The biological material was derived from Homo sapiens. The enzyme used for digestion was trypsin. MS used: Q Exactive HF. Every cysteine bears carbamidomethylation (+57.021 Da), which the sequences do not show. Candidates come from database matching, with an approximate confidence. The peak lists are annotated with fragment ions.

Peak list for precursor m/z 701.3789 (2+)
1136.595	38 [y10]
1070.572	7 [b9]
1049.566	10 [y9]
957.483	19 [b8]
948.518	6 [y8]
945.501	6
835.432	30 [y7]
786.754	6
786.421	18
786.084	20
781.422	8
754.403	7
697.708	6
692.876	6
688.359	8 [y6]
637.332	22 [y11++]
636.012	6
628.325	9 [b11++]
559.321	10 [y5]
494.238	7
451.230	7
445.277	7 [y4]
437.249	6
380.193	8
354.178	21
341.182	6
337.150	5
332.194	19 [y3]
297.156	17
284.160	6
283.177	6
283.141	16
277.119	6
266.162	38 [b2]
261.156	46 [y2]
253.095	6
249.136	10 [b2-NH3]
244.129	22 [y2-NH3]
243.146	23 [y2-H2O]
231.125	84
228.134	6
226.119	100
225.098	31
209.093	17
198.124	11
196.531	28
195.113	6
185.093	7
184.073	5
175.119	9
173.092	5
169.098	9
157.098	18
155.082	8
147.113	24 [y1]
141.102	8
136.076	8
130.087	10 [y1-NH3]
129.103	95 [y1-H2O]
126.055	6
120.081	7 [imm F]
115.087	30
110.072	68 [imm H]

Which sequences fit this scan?
KHSTIFENLANK
Certainty: almost certain
Other contenders: none close

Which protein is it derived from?
Serotransferrin (TF, P02787), residues 225 to 236.

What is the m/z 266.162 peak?
That peak, m/z 266.162, is b2: the first 2 residues (KH), charge 1+.

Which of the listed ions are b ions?
b2, b8, b9 and b11.

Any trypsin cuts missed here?
1, located after K1.